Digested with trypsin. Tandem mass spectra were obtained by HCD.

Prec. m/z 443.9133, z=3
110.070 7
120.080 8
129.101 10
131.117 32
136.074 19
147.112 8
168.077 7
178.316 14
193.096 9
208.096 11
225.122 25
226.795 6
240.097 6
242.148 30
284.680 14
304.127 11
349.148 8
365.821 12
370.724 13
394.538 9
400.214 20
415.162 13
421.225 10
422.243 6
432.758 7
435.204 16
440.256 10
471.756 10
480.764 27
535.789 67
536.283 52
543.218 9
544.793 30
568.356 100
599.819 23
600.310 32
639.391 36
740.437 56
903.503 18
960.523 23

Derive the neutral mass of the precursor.
That works out to 1328.718 Da: (m/z − 1.00728) × 3.

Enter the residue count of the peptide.
A total of 12 residues.

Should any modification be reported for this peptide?
No modification to report.

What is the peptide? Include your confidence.
LQQGYTAPRPAK
Match confidence: secure
Other possibilities: none

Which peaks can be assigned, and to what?
y1: 147.112
y5: 568.356
y5^2: 284.680
y6: 639.391
y7: 740.437
y7^2: 370.724
y8: 903.503
y9: 960.523
y9^2: 480.764
y10^2: 544.793
b2: 242.148
y1-18: 129.101
y9-18^2: 471.756
y10-18^2: 535.789
y10-17^2: 536.283
y11-18^2: 599.819
y11-17^2: 600.310
b2-17: 225.122
internal QGY: 349.148
imm Y: 136.074

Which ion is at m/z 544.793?
The ion at m/z 544.793 is y10^2, corresponding to the last 10 residues (QGYTAPRPAK), charge 2+.

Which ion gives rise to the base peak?
m/z 568.356 is y5: the last 5 residues (PRPAK), charge 1+.